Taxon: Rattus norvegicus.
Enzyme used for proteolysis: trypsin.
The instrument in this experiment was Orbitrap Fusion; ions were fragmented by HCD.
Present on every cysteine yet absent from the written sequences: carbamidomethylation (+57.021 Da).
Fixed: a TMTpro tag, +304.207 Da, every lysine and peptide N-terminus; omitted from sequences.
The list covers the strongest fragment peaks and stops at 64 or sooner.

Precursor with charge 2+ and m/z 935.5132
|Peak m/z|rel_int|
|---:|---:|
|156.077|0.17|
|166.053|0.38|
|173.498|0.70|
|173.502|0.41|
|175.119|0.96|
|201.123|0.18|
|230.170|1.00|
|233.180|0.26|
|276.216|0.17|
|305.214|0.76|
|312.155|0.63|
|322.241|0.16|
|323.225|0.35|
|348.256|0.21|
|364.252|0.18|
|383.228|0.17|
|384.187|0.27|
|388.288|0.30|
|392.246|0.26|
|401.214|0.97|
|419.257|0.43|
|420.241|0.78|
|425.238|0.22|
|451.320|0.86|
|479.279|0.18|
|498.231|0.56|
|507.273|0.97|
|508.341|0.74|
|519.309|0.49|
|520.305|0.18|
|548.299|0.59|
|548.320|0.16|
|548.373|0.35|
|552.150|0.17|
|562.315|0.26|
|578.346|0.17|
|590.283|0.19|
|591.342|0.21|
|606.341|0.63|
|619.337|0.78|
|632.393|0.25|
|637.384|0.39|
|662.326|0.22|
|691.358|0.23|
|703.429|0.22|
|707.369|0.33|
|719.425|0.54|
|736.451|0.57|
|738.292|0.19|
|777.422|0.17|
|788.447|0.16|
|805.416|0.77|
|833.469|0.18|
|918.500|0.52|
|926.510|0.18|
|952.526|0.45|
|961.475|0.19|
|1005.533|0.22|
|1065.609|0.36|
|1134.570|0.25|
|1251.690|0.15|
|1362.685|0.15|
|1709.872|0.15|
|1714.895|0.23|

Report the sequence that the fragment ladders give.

For precursor m/z 935.5132 and charge 2+: neutral mass 1869.012 Da.

y ions read from the C-terminal end; the starting point is water plus a proton (19.018):
y1 451.320: +432.302 = K(+304.21)
y2 508.341: +57.021 = G
y3 637.384: +129.043 = E
y4 736.451: +99.067 = V
y6 952.526: +216.075 = maybe D + T, or E + S; order not shown
y7 1065.609: +113.083 = L/I
y8 1251.690: +186.081 = W
Mass difference, last y ion to MH+: 618.33 = maybe Q + W, after taking off the terminal +304.21; order not shown

b ions, from the N-terminus, starting at a proton (1.007):
b1 419.257: +418.250 = N with the terminal +304.21
b2 548.299: +129.042 = E
b3 619.337: +71.038 = A
b4 805.416: +186.079 = W
b5 918.500: +113.084 = L/I
b6 1005.533: +87.033 = S
b7 1134.570: +129.037 = E
b9 1362.685: +228.115 = maybe D + L/I, or E + V; order not shown
Delta mass, final b ion to full peptide (MH+ minus water): 489.32 = maybe G + K(+304.21); order not shown

The peptide in the match is NEAWLSEVEGK, at 1869.013 Da by calculation. Note that the steps do not separate L from I.

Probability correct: 99%
Peak identities:
451.320 → y(1)
508.341 → y(2)
637.384 → y(3)
736.451 → y(4)
952.526 → y(6)
1065.609 → y(7)
1251.690 → y(8)
419.257 → b(1)
548.299 → b(2)
619.337 → b(3)
805.416 → b(4)
918.500 → b(5)
1005.533 → b(6)
1134.570 → b(7)
1362.685 → b(9)
719.425 → y(4)-NH3
520.305 → a(2)
591.342 → a(3)
777.422 → a(4)
926.510 → precursor-H2O++
305.214 → intact tag